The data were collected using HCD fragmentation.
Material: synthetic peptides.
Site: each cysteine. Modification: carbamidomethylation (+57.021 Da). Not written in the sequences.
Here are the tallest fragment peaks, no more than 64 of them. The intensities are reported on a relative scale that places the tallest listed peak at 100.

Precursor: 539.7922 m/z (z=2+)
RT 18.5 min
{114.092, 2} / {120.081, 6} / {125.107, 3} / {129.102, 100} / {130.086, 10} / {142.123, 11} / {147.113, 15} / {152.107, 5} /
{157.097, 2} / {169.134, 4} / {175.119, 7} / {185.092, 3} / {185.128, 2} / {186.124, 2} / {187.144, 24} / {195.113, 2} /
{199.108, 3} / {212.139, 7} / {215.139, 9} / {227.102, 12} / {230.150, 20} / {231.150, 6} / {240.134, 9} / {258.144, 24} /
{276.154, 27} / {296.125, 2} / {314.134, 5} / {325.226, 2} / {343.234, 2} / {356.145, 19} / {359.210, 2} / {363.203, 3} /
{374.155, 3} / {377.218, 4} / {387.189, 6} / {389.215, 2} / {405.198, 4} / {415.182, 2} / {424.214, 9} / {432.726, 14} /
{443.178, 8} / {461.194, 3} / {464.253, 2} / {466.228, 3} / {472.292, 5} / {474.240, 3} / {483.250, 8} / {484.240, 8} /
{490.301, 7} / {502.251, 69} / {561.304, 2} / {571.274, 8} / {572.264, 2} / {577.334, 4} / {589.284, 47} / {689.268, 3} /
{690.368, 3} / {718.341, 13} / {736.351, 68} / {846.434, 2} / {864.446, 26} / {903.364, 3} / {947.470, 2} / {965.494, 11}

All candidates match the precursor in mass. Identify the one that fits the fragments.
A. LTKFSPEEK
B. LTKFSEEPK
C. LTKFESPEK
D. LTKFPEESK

A, that is, LTKFSPEEK. Matched b and y ions by option: 14 for A, 12 for B, 11 for C and 10 for D.

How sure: 99%
Annotation: imm. F 120.081 | y1-H2O 129.102 | y1-NH3 130.086 | y1 147.113 | SP-CO internal 157.097 | SP internal 185.092 | a2 187.144 | PE-CO internal 199.108 | TK-H2O internal 212.139 | b2 215.139 | PE internal 227.102 | TK internal 230.150 | y2-H2O 258.144 | y2 276.154 | SPE-H2O internal 296.125 | SPE internal 314.134 | b3-H2O 325.226 | b3 343.234 | PEE internal 356.145 | TKF-H2O internal 359.210 | KFS internal 363.203 | TKF internal 377.218 | y3-H2O 387.189 | y3 405.198 | y7-NH3++ 424.214 | y7++ 432.726 | SPEE internal 443.178 | TKFS internal 464.253 | b4-H2O 472.292 | y8-H2O++ 474.240 | y8++ 483.250 | y4-H2O 484.240 | b4 490.301 | y4 502.251 | y5-H2O 571.274 | b5 577.334 | y5 589.284 | y6-H2O 718.341 | y6 736.351 | y7-H2O 846.434 | y7 864.446 | y8 965.494